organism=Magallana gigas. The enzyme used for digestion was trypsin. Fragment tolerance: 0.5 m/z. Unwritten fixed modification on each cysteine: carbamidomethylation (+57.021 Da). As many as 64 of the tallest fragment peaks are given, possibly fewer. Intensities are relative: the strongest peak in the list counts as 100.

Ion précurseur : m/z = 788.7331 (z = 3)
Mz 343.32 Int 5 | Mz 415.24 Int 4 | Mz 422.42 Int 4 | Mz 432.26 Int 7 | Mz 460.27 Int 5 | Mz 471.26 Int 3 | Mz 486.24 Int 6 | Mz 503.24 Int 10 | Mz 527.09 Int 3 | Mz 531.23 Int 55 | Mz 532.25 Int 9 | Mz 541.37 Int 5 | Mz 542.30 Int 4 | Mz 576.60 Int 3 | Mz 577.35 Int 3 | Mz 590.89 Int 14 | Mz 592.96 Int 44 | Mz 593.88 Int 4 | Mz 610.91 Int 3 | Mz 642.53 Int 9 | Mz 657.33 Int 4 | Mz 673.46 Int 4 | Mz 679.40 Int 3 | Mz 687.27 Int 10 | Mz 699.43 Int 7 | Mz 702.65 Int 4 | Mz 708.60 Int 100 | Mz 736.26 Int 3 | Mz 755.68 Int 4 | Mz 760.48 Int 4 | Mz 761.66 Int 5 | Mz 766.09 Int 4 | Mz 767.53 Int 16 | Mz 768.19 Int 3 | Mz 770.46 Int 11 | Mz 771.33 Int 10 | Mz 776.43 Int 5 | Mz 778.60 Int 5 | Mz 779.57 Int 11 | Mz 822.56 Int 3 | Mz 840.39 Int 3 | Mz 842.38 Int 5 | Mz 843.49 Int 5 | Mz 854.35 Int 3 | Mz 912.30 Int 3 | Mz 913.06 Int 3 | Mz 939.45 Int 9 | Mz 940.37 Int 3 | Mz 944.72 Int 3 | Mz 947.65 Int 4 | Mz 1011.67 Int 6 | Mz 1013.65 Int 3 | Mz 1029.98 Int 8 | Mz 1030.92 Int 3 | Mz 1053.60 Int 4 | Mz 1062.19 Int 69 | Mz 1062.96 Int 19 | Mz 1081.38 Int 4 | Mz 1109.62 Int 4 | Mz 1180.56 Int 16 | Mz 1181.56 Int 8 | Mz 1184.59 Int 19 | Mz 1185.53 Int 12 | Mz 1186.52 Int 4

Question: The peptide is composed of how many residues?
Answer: 20 residues in total.

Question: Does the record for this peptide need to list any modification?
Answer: Yes, this peptide has oxidation on M6.

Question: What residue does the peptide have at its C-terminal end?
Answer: Lysine, symbol K.

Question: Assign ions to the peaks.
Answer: 343.32 = y(3), 471.26 = y(4), 657.33 = y(6), 843.49 = y(7), 1184.59 = y(10), 592.96 = y(10)^2+, 642.53 = y(11)^2+, 1013.65 = y(17)^2+, 1062.19 = y(18)^2+, 708.60 = y(18)^3+, 1180.56 = b(10), 590.89 = b(10)^2+, 947.65 = b(16)^2+, 1011.67 = b(17)^2+, 1109.62 = b(19)^2+, 1181.56 = b(10) isotope, 1185.53 = y(10) isotope

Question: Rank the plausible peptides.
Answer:
#1 LKPHLM[Oxidation]SEEVPEDWDAKPVK - firm, 99%

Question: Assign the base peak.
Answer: The peak at m/z 708.60 is y(18)^3+: the last 18 residues (PHLMSEEVPEDWDAKPVK), charge 3+.

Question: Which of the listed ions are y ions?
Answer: y3, y4, y6, y7, y10, y11, y17 and y18.